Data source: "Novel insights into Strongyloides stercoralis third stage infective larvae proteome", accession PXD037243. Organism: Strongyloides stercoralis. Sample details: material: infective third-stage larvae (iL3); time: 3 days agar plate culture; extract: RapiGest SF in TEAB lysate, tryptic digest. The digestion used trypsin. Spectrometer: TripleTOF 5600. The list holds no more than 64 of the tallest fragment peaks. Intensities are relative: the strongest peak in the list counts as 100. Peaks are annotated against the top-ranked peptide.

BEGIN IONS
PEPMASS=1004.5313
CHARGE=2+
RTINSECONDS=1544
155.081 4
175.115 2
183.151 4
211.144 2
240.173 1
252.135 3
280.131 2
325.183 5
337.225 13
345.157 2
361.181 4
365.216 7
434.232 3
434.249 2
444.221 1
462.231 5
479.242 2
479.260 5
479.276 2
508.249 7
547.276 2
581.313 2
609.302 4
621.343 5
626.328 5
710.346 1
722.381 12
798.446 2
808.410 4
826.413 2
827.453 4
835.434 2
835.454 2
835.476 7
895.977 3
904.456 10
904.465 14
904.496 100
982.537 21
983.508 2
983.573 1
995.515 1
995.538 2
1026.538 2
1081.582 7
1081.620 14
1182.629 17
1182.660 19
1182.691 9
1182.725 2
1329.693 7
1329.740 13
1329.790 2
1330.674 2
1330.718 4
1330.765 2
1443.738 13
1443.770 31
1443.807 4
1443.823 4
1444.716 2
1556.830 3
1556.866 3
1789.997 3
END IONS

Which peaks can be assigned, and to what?
175.115 -> y1, 361.181 -> y3, 508.249 -> y4, 621.343 -> y5, 722.381 -> y6, 835.476 -> y7, 982.537 -> y8, 1081.620 -> y9, 1182.660 -> y10, 1329.740 -> y11, 1443.770 -> y12, 1556.830 -> y13, 827.453 -> y14^2+, 904.496 -> y16^2+, 826.413 -> b8, 1026.538 -> b10, 1789.997 -> y16-H2O, 895.977 -> y16-NH3^2+, 280.131 -> b3-H2O, 808.410 -> b8-H2O, 995.515 -> precursor-H2O^2+, 155.081 -> internal-PG, 183.151 -> internal-PI-CO, 211.144 -> internal-PI, 252.135 -> internal-PGP, 479.260 -> internal-PGPIN, 626.328 -> internal-PGPINF

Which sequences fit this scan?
{"EAPGPINFTVFLTLFGER": "high"}

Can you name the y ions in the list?
y1, y3, y4, y5, y6, y7, y8, y9, y10, y11, y12, y13, y14 and y16.

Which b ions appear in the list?
b8 and b10.

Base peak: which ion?
The peak at m/z 904.496 is assigned to y16^2+, which represents the last 16 residues (PGPINFTVFLTLFGER), charge 2+.

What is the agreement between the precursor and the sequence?
Since the calculated m/z is 1004.5306, the error works out to +0.7 ppm.